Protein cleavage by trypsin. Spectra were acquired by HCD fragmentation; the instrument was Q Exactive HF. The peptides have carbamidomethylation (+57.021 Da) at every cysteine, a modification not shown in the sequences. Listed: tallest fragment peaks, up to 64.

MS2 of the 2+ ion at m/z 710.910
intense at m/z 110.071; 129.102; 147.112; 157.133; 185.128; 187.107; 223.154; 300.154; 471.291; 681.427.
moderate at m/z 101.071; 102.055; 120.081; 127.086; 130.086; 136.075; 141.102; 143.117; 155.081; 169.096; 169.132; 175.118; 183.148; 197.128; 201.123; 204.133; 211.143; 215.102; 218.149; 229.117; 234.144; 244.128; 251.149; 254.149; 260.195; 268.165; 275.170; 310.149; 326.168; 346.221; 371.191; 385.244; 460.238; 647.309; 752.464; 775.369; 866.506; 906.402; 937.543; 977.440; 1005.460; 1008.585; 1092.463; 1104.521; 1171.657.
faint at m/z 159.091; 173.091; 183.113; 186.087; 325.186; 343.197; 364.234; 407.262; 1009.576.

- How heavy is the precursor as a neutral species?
  1419.805 Da; that is (m/z − 1.00728) times 2.

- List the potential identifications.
  LADLAANAPLPVAGK
P(correct): 0.99

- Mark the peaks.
  129.10 y1-H2O+
130.09 y1-NH3+
141.10 int. AP-CO
147.11 y1+
157.13 a2+
169.10 int. AP
169.13 int. PV-CO
183.15 int. PL-CO
185.13 b2+
186.09 int. AN
187.11 y2-NH3+
197.13 int. PV
201.12 int. DL-CO
204.13 y2+
211.14 int. PL
229.12 int. DL
268.17 int. PVA
275.17 y3+
300.15 b3+
325.19 int. PVAG
371.19 int. ADLA
407.26 int. PLPV
471.29 y5+
681.43 y7+
752.46 y8+
866.51 y9+
937.54 y10+
1008.59 y11+

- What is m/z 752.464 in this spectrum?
  m/z 752.464 is labelled y8+, which refers to the last 8 residues (APLPVAGK), charge 1+.